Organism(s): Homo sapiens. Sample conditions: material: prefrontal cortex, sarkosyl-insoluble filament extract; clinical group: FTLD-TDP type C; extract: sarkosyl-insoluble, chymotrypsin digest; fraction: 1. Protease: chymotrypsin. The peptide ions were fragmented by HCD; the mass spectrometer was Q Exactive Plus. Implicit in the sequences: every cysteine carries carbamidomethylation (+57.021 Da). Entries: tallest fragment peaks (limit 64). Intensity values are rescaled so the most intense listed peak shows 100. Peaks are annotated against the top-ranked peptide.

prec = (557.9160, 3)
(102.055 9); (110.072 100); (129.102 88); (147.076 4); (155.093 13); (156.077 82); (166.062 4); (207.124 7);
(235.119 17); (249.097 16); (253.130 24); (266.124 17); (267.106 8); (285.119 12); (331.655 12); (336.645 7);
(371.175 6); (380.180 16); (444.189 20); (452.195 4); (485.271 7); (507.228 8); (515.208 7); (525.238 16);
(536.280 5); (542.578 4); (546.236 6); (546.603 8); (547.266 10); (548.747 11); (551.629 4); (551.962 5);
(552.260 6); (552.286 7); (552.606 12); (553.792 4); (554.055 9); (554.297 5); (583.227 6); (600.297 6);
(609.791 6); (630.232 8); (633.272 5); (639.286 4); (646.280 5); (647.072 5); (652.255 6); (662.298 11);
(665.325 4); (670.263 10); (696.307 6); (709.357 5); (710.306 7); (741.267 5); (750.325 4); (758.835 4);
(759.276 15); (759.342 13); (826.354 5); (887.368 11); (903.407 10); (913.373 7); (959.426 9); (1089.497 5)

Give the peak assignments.
156.077 y1+, 253.130 y2+, 525.238 y5+, 662.298 y6+, 331.655 y6++, 759.342 y7+, 380.180 y7++, 903.407 y9+, 1089.497 y11+, 639.286 y13++, 266.124 b2+, 452.195 b4+, 583.227 b5+, 670.263 b6+, 826.354 b8+, 913.373 b9+, 646.280 b13++, 710.306 b14++, 758.835 b15++, 235.119 y2-H2O+, 507.228 y5-H2O+, 371.175 y7-H2O++, 249.097 b2-NH3+, 652.255 b6-H2O+, 750.325 b15-NH3++, 102.055 imm. E, 110.072 imm. H

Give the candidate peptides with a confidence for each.
HQEGMSVGSPHGSQPH [99%]

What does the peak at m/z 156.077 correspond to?
Peak m/z 156.077 -> y1+: the last residue (H), charge 1+.

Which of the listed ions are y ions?
y1, y2, y5, y6, y7, y9, y11 and y13.

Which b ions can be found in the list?
b2, b4, b5, b6, b8, b9, b13, b14 and b15.